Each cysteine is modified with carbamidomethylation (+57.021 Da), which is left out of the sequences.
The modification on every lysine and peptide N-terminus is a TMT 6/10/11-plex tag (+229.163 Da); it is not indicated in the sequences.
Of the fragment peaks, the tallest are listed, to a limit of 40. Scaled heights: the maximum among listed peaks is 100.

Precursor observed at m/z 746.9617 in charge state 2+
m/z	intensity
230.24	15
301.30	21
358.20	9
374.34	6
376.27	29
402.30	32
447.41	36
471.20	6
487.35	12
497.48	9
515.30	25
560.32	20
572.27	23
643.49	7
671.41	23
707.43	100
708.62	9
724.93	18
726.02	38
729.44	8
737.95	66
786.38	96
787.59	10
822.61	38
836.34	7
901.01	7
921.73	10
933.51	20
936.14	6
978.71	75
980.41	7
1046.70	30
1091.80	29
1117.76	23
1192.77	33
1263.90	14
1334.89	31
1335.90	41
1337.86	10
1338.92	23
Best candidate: ATIGVDFLAK
P(correct): 99%
Mods: only the fixed ones | Molecular formula: C64[13C]8H119N13[15N]2O18 | Monoisotopic mass: 1491.9067 Da | Error: +1.5 ppm | From protein: Lightoid family protein (PAPYR_633, A0ABQ8UUV2) | Measured neutral mass: 1491.909 Da
Ions assigned: y1 = 376.27; y2 = 447.41; y3 = 560.32; y4 = 707.43; y5 = 822.61; y6 = 921.73; y7 = 978.71; y8 = 1091.80; y9 = 1192.77; b1 = 301.30; b2 = 402.30; b3 = 515.30; b4 = 572.27; b5 = 671.41; b6 = 786.38; b7 = 933.51; b8 = 1046.70; b9 = 1117.76; y1-H2O = 358.20; b3-H2O = 497.48; a2 = 374.34; a3 = 487.35; a5 = 643.49; precursor-H2O(2+) = 737.95; y4 iso1 = 708.62

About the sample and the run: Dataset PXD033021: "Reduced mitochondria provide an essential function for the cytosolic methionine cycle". The biological source of the sample is Paratrimastix pyriformis. Proteins were subjected to digestion with trypsin. Peptides were fragmented with CID and the spectra were recorded on Orbitrap Fusion. Fragment tolerance: 0.5 m/z.